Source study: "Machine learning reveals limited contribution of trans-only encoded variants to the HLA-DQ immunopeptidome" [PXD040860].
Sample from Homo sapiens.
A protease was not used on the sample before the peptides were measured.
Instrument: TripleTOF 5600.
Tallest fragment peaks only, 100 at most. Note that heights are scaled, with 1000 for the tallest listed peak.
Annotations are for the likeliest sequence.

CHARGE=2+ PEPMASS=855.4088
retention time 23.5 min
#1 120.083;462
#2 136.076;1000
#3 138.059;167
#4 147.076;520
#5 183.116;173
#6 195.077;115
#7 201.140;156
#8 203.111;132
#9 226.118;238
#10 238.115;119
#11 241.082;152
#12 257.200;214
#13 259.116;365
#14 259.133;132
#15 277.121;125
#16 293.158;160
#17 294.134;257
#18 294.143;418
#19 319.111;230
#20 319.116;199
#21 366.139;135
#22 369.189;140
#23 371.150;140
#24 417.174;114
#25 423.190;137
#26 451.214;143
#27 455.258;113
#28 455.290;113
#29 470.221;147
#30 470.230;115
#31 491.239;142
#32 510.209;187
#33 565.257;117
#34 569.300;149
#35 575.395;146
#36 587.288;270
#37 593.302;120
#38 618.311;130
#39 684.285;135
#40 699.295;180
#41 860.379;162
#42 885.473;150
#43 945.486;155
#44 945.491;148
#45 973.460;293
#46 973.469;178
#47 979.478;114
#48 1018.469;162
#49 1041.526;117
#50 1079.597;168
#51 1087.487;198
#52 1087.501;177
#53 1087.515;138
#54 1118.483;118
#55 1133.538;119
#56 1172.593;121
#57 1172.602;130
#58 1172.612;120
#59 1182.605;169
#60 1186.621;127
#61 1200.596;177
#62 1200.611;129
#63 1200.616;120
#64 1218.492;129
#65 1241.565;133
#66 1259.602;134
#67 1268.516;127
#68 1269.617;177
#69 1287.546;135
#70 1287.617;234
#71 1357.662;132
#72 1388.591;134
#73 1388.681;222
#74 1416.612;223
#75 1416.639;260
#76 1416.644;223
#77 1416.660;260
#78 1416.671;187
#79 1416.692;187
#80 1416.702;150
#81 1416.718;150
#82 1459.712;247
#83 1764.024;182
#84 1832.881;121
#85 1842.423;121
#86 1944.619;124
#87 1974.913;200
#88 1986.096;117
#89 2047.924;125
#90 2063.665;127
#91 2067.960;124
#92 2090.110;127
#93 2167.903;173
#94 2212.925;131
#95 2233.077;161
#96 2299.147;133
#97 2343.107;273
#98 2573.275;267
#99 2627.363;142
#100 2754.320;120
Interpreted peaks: 147.076 = y1+, 120.083 = imm F, 294.143 = y2+, 973.460 = b9+, 587.288 = b5+, 1416.660 = b13+, 1287.617 = b12+, 1087.501 = b10+, 1200.596 = b11+, 1269.617 = b12-H2O+, 860.379 = b8+, 423.190 = y3+, 684.285 = b6-H2O+, 277.121 = y2-NH3+, 1172.593 = a11+
Possible identities:
- SDIDRDGTINLSEFQ (confidence 99%)
Calculated monoisotopic mass: 1708.7904 Da
Precursor error: +7.4 ppm
Explained intensity: 20%
Cleavages seen: 8 of 14
Protein: Calcium and integrin-binding protein 1 (CIB1, Q99828)
Position in protein: 160-174
Neutral mass: 1708.803 Da
Residues whose order the peaks leave open: S1-R5, D6-T8